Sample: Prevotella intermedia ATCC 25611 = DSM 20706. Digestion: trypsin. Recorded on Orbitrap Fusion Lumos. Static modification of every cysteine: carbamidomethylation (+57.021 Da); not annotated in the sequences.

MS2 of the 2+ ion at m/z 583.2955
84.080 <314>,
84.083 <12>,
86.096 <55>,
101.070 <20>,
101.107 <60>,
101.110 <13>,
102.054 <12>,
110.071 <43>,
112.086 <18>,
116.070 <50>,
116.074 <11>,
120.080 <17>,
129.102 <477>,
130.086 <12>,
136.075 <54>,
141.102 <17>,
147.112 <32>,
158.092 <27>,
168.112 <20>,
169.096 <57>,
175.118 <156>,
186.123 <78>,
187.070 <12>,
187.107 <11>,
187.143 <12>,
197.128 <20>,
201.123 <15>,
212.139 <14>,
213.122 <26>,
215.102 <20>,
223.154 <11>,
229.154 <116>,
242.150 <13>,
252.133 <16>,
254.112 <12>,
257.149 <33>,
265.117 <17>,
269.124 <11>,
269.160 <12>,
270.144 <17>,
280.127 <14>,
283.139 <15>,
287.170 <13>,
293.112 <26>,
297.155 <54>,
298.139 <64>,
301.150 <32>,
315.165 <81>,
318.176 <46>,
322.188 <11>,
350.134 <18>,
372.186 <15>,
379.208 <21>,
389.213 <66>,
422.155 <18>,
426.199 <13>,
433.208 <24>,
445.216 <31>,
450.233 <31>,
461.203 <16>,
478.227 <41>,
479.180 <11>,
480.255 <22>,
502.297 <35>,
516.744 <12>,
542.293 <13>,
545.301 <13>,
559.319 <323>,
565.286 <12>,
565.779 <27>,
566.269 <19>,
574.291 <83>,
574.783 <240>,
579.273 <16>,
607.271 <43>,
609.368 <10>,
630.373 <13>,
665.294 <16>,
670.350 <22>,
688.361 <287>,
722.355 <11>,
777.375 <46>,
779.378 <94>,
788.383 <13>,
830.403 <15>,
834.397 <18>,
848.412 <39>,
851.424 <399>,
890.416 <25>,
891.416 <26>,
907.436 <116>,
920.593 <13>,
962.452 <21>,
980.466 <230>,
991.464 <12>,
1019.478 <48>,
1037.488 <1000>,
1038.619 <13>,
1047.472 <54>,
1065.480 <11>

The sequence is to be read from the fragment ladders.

The precursor ion (m/z 583.2955, charge 2+) has a neutral mass of 1164.576 Da.

Series: y; read from: C-terminus; start: water plus a proton (19.018):
y1 175.118: +156.100 = R
y2 318.176: +143.058 = E(+14.02)
y3 389.213: +71.037 = A
y4 502.297: +113.084 = L/I
y5 559.319: +57.022 = G
y6 688.361: +129.042 = E
y7 851.424: +163.063 = Y
y8 980.466: +129.042 = E
y9 1037.488: +57.022 = G
Between the last y ion and the whole peptide (MH+): 128.10 = K

b ions: N-terminus first, starting mass one proton (1.007):
b2 186.123: +185.116 = a gap that may be G + K (this step gives no order)
b3 315.165: +129.042 = E
b4 478.227: +163.062 = Y
b5 607.271: +129.044 = E
b7 777.375: +170.104 = a gap that may be A + V, or G + L/I (this step gives no order)
b8 848.412: +71.037 = A
b9 991.464: +143.052 = E(+14.02)
From: last b ion; to: whole peptide (MH+ - H2O); difference: 156.11 = R

KGEYEGLAE[Methyl]R matches; calculated mass 1164.578 Da. The steps do not tell L from I, so the letters chosen there are not shown by the ladders.

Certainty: 90%
Fragment assignments: immonium K-NH3 = 84.080; immonium L/I = 86.096; a1 = 101.107; immonium E = 102.054; immonium R-NH3 = 112.086; immonium Y = 136.075; y1-NH3 = 158.092; b2-H2O = 168.112; b2-NH3 = 169.096; y1 = 175.118; b2 = 186.123; int(GE) = 187.070; int(AE[Methyl]-CO) = 187.107; int(AE[Methyl]) = 215.102; int(GLA) = 242.150; int(EY-CO) = 265.117; a3 = 287.170; int(EY) = 293.112; b3-H2O = 297.155; b3-NH3 = 298.139; y2-NH3 = 301.150; b3 = 315.165; y2 = 318.176; int(GEY) = 350.134; y3-NH3 = 372.186; y3 = 389.213; int(EYE) = 422.155; a4 = 450.233; b4-NH3 = 461.203; b4 = 478.227; int(GEYE) = 479.180; y4 = 502.297; y5-NH3 = 542.293; y5 = 559.319; precursor-H2O^2 = 574.291; precursor-NH3^2 = 574.783; a5 = 579.273; b5 = 607.271; y6-H2O = 670.350; y6 = 688.361; b7 = 777.375; b8-H2O = 830.403; y7-NH3 = 834.397; b8 = 848.412; y7 = 851.424; y8-H2O = 962.452; y8 = 980.466; b9 = 991.464; y9-H2O = 1019.478; y9 = 1037.488